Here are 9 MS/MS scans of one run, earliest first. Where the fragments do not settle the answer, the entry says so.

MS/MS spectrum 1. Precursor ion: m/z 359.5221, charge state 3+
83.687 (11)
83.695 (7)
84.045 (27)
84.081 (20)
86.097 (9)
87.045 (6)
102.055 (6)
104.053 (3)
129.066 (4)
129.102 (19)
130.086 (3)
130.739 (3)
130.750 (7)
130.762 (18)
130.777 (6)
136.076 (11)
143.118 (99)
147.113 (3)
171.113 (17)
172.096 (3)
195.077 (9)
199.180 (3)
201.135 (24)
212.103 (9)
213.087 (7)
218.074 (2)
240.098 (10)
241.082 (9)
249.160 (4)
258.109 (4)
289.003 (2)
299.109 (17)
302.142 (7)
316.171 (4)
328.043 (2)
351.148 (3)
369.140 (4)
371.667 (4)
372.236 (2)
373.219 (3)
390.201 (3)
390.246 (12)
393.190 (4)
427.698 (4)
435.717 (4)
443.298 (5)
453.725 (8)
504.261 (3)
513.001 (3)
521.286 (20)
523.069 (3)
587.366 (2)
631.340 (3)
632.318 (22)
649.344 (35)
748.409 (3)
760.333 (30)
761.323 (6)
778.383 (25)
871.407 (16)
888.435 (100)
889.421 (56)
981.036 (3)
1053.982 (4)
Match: AVQEQMRSK
Estimated probability: 0.99
Elemental formula: C43H77N15O15S
Cleavages seen: 6 of 8
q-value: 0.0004
Neutral mass: 1075.544 Da
Ion assignments: imm E-H2O = 84.045, imm K-NH3 = 84.081, imm E = 102.055, imm M = 104.053, y(1)-H2O+ = 129.102, y(1)-NH3+ = 130.086, a(2)+ = 143.118, y(1)+ = 147.113, b(2)+ = 171.113, QE-H2O internal = 240.098, QE internal = 258.109, y(5)-H2O++ = 316.171, y(3)-H2O+ = 372.236, y(3)-NH3+ = 373.219, y(3)+ = 390.246, y(7)++ = 453.725, y(4)-NH3+ = 504.261, y(4)+ = 521.286, y(5)-H2O+ = 631.340, y(5)-NH3+ = 632.318, y(5)+ = 649.344, y(6)+ = 778.383, y(7)-H2O+ = 888.435, y(7)-NH3+ = 889.421

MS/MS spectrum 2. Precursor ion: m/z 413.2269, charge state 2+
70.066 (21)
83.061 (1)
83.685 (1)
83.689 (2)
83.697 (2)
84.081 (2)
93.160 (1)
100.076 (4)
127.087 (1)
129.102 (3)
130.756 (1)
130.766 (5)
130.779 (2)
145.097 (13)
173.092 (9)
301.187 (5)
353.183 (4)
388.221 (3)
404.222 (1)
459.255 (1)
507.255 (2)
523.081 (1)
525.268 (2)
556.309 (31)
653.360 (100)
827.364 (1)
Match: ATVAVNPGP
Estimated probability: 0.35
Neutral mass: 824.439 Da
Ion assignments: imm P = 70.066, a(2)+ = 145.097, b(2)+ = 173.092, parent-H2O++ = 404.222, b(6)+ = 556.309, b(7)+ = 653.360

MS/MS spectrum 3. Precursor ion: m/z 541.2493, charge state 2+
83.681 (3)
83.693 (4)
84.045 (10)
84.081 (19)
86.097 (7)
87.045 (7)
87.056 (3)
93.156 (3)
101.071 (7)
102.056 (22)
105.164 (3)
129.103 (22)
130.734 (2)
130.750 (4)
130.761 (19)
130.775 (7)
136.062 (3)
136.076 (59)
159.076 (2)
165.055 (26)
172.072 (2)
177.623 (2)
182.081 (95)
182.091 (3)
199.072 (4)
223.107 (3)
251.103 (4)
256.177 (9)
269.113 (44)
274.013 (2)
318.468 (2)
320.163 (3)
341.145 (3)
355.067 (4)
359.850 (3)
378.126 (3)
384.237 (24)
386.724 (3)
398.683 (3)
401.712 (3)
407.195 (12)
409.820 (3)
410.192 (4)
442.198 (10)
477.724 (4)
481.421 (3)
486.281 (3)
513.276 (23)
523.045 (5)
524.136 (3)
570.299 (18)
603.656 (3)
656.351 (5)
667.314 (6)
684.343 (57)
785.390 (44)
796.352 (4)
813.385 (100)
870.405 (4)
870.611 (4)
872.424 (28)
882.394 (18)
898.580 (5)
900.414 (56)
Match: RVQEGNESY
Estimated probability: 0.99
Elemental formula: C44H68N14O18
Cleavages seen: 7 of 8
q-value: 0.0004
Neutral mass: 1080.484 Da
Ion assignments: imm E-H2O = 84.045, imm N = 87.056, imm Q = 101.071, imm E = 102.056, imm Y = 136.076, GN internal = 172.072, y(1)+ = 182.081, y(2)-H2O+ = 251.103, b(2)+ = 256.177, y(2)+ = 269.113, b(3)+ = 384.237, b(7)-NH3++ = 398.683, b(7)++ = 407.195, b(8)-NH3++ = 442.198, b(4)+ = 513.276, b(5)+ = 570.299, a(6)+ = 656.351, b(6)-NH3+ = 667.314, b(6)+ = 684.343, a(7)+ = 785.390, b(7)-NH3+ = 796.352, b(7)+ = 813.385, a(8)+ = 872.424, b(8)+ = 900.414

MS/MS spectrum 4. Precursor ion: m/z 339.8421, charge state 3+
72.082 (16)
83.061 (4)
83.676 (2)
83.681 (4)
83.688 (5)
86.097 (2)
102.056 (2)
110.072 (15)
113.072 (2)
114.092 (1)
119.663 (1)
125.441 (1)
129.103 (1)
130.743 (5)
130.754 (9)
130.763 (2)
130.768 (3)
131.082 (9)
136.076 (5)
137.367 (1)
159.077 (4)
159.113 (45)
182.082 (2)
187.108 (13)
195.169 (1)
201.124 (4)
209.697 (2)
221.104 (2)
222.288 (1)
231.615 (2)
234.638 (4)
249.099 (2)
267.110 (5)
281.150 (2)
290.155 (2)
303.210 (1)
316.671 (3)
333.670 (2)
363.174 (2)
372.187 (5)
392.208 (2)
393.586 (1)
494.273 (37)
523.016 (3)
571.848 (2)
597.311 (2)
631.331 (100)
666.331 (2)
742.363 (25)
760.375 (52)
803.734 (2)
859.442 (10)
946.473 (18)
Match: ASVEHGRVY
Estimated probability: 0.99
Elemental formula: C44H68N14O14
Cleavages seen: 7 of 8
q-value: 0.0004
Neutral mass: 1016.504 Da
Ion assignments: imm V = 72.082, imm E = 102.056, imm H = 110.072, a(2)+ = 131.082, imm Y = 136.076, b(2)+ = 159.077, SV-CO internal = 159.113, y(1)+ = 182.082, SV internal = 187.108, EH-H2O internal = 249.099, EH internal = 267.110, y(2)+ = 281.150, y(4)+ = 494.273, y(5)+ = 631.331, y(6)-H2O+ = 742.363, y(6)+ = 760.375, y(7)+ = 859.442, y(8)+ = 946.473

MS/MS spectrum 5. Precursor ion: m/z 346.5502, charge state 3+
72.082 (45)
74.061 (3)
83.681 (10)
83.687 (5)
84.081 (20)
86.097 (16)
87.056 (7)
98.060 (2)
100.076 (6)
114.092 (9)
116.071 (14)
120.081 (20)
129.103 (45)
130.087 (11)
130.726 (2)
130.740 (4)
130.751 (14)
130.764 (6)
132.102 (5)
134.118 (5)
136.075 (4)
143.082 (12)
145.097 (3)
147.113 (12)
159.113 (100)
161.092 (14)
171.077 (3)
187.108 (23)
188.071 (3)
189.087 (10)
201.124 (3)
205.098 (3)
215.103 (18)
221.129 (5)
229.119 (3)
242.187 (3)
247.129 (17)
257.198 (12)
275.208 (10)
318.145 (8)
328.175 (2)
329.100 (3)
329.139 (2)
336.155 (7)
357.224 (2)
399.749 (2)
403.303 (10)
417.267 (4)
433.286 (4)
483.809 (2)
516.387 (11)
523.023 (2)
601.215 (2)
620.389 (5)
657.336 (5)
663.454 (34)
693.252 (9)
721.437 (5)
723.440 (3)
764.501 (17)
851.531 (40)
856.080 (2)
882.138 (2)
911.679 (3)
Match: SVSTFLKKK
Estimated probability: 0.99
Elemental formula: C48H84N12O13
Cleavages seen: 7 of 8
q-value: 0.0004
Neutral mass: 1036.629 Da
Ion assignments: imm V = 72.082, y(1)++ = 74.061, imm K-NH3 = 84.081, imm L/I = 86.097, imm F = 120.081, y(1)-H2O+ = 129.103, y(1)-NH3+ = 130.087, y(1)+ = 147.113, a(2)+ = 159.113, ST-CO internal = 161.092, ST-H2O internal = 171.077, b(2)+ = 187.108, ST internal = 189.087, LK internal = 242.187, y(2)-H2O+ = 257.198, y(2)+ = 275.208, STF-H2O internal = 318.145, STF internal = 336.155, y(3)+ = 403.303, y(7)-H2O++ = 417.267, y(4)+ = 516.387, y(5)+ = 663.454, y(6)+ = 764.501, y(7)+ = 851.531

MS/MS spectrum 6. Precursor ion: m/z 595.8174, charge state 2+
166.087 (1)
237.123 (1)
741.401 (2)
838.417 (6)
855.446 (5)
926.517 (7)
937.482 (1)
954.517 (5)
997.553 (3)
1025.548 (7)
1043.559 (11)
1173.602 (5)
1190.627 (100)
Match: RVREAENVAF
Estimated probability: 0.90
Elemental formula: C51H83N17O16
Cleavages seen: 4 of 9
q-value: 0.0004
Neutral mass: 1189.620 Da
Ion assignments: y(1)+ = 166.087, y(2)+ = 237.123, b(6)+ = 741.401, b(7)-NH3+ = 838.417, b(7)+ = 855.446, a(8)+ = 926.517, b(8)-NH3+ = 937.482, b(8)+ = 954.517, a(9)+ = 997.553, b(9)+ = 1025.548, parent+ = 1190.627

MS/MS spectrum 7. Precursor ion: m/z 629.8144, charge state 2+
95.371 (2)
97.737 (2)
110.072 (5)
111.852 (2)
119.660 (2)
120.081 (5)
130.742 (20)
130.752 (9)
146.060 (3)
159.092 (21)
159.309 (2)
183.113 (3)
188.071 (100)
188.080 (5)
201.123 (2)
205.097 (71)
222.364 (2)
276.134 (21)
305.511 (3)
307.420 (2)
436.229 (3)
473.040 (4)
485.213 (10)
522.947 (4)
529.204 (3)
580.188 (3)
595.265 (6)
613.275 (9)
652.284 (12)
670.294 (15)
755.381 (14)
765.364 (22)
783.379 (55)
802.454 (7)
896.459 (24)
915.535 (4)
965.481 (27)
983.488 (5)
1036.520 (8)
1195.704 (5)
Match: EAFHQGLISAW
Estimated probability: 0.99
Elemental formula: C59H83N15O16
Cleavages seen: 7 of 10
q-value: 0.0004
Neutral mass: 1257.614 Da
Ion assignments: imm H = 110.072, imm F = 120.081, imm W = 159.092, IS-H2O internal = 183.113, IS internal = 201.123, y(1)+ = 205.097, y(2)+ = 276.134, HQGL internal = 436.229, b(4)+ = 485.213, b(5)-H2O+ = 595.265, b(5)+ = 613.275, b(6)-H2O+ = 652.284, b(6)+ = 670.294, a(7)+ = 755.381, b(7)-H2O+ = 765.364, b(7)+ = 783.379, b(8)+ = 896.459, b(9)-H2O+ = 965.481, b(9)+ = 983.488, b(10)-H2O+ = 1036.520

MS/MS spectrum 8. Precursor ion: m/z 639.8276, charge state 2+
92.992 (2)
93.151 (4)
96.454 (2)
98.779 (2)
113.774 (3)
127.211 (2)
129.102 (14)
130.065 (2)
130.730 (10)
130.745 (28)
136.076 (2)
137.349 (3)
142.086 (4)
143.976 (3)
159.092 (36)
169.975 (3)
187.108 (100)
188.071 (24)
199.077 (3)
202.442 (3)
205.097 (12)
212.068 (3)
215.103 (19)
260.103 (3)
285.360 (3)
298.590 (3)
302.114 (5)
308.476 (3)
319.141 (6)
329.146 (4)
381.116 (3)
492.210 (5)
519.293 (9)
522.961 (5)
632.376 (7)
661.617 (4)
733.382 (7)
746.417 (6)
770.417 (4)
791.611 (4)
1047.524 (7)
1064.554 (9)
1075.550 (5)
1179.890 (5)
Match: DVGGYKLLNNW
Estimated probability: 0.99
Elemental formula: C59H87N15O17
Cleavages seen: 6 of 10
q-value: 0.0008
Neutral mass: 1277.641 Da
Ion assignments: imm Y = 136.076, imm W = 159.092, a(2)+ = 187.108, y(1)+ = 205.097, b(2)+ = 215.103, y(2)-NH3+ = 302.114, y(2)+ = 319.141, b(4)+ = 329.146, b(5)+ = 492.210, b(7)+ = 733.382, y(6)-NH3+ = 770.417, y(9)-NH3+ = 1047.524, y(9)+ = 1064.554

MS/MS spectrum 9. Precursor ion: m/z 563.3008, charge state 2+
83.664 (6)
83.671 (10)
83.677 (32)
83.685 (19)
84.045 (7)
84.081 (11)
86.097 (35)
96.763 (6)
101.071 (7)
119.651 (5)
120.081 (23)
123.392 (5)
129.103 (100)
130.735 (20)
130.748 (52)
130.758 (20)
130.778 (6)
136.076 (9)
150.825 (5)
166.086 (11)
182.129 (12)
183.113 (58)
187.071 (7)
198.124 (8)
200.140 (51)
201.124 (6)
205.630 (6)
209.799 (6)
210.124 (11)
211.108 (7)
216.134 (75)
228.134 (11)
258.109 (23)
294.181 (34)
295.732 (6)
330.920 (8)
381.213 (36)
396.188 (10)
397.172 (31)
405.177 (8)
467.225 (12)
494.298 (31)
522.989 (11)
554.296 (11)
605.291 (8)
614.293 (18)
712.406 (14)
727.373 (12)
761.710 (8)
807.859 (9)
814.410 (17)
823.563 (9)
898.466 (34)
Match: QVADAFLSKF
Estimated probability: 0.99
Elemental formula: C53H80N12O15
Cleavages seen: 6 of 9
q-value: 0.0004
Neutral mass: 1124.587 Da
Ion assignments: imm Q-NH3 = 84.045, imm K-NH3 = 84.081, imm L/I = 86.097, a(1)+ = 101.071, imm F = 120.081, y(1)+ = 166.086, LS-H2O internal = 183.113, AD internal = 187.071, SK-H2O internal = 198.124, a(2)+ = 200.140, LS internal = 201.124, b(2)-H2O+ = 210.124, b(2)-NH3+ = 211.108, SK internal = 216.134, b(2)+ = 228.134, ADA internal = 258.109, y(2)+ = 294.181, y(3)+ = 381.213, b(4)-H2O+ = 396.188, b(4)-NH3+ = 397.172, ADAF internal = 405.177, b(5)-H2O+ = 467.225, y(4)+ = 494.298, parent-H2O++ = 554.296, b(6)-H2O+ = 614.293, y(6)+ = 712.406, b(7)-H2O+ = 727.373, b(8)-H2O+ = 814.410, y(8)+ = 898.466

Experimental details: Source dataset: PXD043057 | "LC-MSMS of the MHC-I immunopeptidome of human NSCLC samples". The sample was obtained from Homo sapiens. Protease: none. Recorded on orbitrap.